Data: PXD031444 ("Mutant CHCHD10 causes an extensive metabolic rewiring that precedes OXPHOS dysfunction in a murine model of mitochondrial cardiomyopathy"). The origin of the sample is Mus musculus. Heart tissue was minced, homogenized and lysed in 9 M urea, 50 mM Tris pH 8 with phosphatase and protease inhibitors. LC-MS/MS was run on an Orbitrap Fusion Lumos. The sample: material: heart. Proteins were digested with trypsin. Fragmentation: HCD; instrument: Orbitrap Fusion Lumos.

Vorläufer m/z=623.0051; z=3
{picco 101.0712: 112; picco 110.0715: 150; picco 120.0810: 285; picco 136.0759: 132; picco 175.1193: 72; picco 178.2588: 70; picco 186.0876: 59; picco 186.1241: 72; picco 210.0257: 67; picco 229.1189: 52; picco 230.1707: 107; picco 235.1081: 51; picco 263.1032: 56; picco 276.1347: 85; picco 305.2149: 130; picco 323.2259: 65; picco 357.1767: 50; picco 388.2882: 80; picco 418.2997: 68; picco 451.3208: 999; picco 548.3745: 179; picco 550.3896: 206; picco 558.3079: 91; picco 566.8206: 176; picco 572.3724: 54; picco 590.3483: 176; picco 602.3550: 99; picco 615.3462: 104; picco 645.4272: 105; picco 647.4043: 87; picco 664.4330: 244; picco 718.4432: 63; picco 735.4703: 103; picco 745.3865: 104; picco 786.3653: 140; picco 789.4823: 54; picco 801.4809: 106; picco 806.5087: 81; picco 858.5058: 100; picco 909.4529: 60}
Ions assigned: 451.3208 (y1 +K[+304.2071]), 550.3896 (y2 +V), 664.4330 (y3 +N), 735.4703 (y4 +A), 806.5087 (y5 +A), 229.1189 (b2 +LD), 357.1767 (b3 +Q), 786.3653 (b8), 647.4043 (y3-NH3), 718.4432 (y4-NH3), 789.4823 (y5-NH3), 186.0876 (AN internal), 235.1081 (DF-CO internal), 263.1032 (DF internal), 276.1347 (FQ internal), 101.0712 (imm Q), 120.0810 (imm F), 305.2149 (tag ion)
Likeliest peptide: LDQTGGVDFQAANVK[+304.2071], probability 0.99
Modified residues: a TMTpro tag on K15
Elemental formula: C75[13C]7H132N20[15N]2O27
Calculated mass: 1865.9808 Da
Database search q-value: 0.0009
Measured neutral mass: 1865.993 Da
Residues whose order the peaks leave open: L1-D2, T4-D8, F9-Q10